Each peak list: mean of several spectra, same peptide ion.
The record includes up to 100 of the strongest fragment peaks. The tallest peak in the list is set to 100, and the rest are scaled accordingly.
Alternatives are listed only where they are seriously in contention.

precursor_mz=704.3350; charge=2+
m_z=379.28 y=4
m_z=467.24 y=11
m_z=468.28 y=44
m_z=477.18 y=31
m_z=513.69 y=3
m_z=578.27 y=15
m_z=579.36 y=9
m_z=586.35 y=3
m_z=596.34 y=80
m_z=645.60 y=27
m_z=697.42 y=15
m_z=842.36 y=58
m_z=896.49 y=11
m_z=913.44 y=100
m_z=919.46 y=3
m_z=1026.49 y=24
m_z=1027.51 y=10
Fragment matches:
467.24 a4
468.28 b5-H3PO4
477.18 b4-H2O
513.69 y9²⁺
596.34 b6-H3PO4
697.42 y6-NH3
842.36 y7
896.49 y8-NH3
913.44 y8
919.46 b8
1026.49 y9
1027.51 y9 iso1
Putative peptide: S(ph)LTIAQPQNNNK
Est. probability: 90%
Cleavages seen: 4 of 11

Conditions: The specimen is from Plasmodium falciparum. Fragmentation type: CID. Low-resolution MS/MS; allow 0.5 m/z on fragment masses.